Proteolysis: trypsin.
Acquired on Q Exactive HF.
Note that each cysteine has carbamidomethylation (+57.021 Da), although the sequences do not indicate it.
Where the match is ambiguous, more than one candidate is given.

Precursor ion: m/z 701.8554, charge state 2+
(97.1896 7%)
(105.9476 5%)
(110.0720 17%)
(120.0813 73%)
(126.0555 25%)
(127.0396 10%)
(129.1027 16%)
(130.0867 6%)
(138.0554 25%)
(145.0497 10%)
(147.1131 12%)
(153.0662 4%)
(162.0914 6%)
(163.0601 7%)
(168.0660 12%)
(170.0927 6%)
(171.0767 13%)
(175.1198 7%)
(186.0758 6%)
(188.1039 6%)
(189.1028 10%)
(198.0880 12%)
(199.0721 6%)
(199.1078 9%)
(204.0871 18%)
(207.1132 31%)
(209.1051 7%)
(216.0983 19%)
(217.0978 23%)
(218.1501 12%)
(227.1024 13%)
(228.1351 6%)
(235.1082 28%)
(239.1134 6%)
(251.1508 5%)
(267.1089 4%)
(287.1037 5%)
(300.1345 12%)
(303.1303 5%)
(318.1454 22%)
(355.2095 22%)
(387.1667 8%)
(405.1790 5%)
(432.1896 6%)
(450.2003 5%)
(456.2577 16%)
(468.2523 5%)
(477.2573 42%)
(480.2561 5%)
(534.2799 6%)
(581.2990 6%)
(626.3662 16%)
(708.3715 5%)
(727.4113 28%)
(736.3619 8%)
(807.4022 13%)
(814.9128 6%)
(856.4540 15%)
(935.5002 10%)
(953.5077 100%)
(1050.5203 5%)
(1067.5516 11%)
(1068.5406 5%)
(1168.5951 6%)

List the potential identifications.
FSTNPETGLTHAK
Certainty: 0.99

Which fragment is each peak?
y1+ 147.1131
y2+ 218.1501
y3+ 355.2095
y4+ 456.2577
y6+ 626.3662
y7+ 727.4113
y8+ 856.4540
y9+ 953.5077
y9++ 477.2573
y10+ 1067.5516
y10++ 534.2799
y11+ 1168.5951
b2+ 235.1082
b4+ 450.2003
y1-H2O+ 129.1027
y1-NH3+ 130.0867
y9-H2O+ 935.5002
y9-H2O++ 468.2523
y10-NH3+ 1050.5203
b2-H2O+ 217.0978
b3-H2O+ 318.1454
b4-H2O+ 432.1896
a2+ 207.1132
internal-TN-CO 188.1039
internal-TN-H2O 198.0880
internal-PE-CO 199.1078
internal-HA 209.1051
internal-TN 216.0983
internal-PE 227.1024
internal-TH 239.1134
internal-STN 303.1303
Imm-H 110.0720
Imm-F 120.0813

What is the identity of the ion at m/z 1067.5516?
mz=1067.5516; ion=y10+; description=the last 10 residues (NPETGLTHAK), charge 1+

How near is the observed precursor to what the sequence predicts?
Error in ppm: +5.3 (calculated m/z 701.8517).